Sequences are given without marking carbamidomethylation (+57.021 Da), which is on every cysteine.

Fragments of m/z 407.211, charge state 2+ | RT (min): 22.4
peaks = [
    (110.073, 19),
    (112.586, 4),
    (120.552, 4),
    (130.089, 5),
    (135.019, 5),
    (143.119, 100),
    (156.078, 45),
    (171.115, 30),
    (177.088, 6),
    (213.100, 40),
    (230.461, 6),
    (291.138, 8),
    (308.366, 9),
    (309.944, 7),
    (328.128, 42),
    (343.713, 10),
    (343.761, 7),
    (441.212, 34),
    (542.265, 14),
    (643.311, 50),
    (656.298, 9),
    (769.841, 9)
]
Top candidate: AVTTLDGH
Confidence: 0.99
Molecular formula: C34H56N10O13
Share of listed intensity explained: 81%
From protein: Guanine nucleotide-binding protein subunit beta-like protein 1 (GNB1L, Q9BYB4)
Protein positions: 59-66
Measured neutral mass: 812.407 Da
Order taken from the database: A1-V2
Fragment assignments: 110.073 H immonium | 143.119 a2 | 156.078 y1 | 171.115 b2 | 213.100 y2 | 328.128 y3 | 441.212 y4 | 542.265 y5 | 643.311 y6

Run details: The sample is from Homo sapiens. Fragmentation used: HCD.